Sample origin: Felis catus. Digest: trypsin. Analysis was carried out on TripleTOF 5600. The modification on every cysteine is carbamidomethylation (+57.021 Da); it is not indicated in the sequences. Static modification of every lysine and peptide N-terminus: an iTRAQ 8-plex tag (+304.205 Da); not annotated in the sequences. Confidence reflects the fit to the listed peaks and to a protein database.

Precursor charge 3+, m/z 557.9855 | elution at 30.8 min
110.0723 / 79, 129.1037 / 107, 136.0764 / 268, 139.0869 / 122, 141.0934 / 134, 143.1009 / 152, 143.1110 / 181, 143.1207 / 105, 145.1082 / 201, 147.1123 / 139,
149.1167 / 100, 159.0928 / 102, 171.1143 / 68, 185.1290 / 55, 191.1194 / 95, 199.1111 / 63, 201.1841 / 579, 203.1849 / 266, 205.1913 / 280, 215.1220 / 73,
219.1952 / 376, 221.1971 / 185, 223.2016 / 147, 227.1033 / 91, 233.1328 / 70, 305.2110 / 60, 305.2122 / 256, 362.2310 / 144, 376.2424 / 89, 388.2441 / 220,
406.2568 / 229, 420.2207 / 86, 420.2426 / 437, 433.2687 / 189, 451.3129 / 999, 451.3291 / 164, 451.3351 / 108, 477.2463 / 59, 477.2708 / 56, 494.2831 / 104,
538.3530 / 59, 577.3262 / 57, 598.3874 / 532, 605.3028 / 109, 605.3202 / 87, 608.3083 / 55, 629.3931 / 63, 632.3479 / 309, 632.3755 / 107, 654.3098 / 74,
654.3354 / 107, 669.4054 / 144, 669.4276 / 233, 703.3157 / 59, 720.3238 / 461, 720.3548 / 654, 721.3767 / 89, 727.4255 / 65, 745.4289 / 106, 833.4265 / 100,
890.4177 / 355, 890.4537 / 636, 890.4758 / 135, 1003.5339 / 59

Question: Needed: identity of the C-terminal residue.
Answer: Lysine [K].

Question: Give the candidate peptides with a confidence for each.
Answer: TPELAEEFK
Reliability: 90%

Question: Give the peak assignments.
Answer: 305.2110 -> cleaved tag | 406.2568 -> b1 | 420.2207 -> y4-NH3^2 | 451.3129 -> y1 | 598.3874 -> y2 | 632.3479 -> b3 | 727.4255 -> y3 | 745.4289 -> b4

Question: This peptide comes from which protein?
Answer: RAN binding protein 2 (RANBP2, A0ABI7W1R7), residues 1952 to 1960.